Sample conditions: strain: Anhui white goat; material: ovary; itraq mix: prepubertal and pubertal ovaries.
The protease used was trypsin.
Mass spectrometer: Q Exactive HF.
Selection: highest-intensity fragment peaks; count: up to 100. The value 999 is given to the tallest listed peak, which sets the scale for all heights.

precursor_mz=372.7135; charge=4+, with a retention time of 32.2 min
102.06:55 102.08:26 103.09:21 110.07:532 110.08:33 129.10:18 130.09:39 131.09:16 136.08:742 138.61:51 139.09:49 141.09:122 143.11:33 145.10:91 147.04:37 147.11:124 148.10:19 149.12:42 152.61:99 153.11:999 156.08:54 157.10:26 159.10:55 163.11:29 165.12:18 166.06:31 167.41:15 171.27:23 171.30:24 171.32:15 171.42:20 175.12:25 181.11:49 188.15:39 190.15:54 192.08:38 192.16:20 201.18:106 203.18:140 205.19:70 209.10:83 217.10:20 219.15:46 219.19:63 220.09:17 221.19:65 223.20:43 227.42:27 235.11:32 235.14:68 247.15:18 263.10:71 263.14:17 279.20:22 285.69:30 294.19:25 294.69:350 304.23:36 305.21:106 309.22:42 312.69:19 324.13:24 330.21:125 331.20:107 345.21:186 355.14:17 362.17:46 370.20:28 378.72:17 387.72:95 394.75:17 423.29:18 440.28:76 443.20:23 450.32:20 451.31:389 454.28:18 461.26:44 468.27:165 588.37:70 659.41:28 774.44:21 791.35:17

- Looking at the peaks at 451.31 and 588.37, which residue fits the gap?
  The two peaks differ by 137.06; this matches histidine (H), residue mass 137.06.

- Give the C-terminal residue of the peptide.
  K, lysine.

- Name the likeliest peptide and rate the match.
  (+304.21)-YVFDAHK(+304.21), 0.99

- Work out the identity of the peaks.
  451.31 y1 +K(+304.21) | 588.37 y2 +H | 294.69 y2^2+ | 659.41 y3 +A | 330.21 y3^2+ | 774.44 y4 +D | 387.72 y4^2+ | 461.26 y5^2+ +F | 468.27 b1 +(+304.21)-Y | 440.28 a1 | 362.17 internal VFD | 110.07 Imm-H | 136.08 Imm-Y | 305.21 tag ion

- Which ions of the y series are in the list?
  y1, y2, y3, y4 and y5.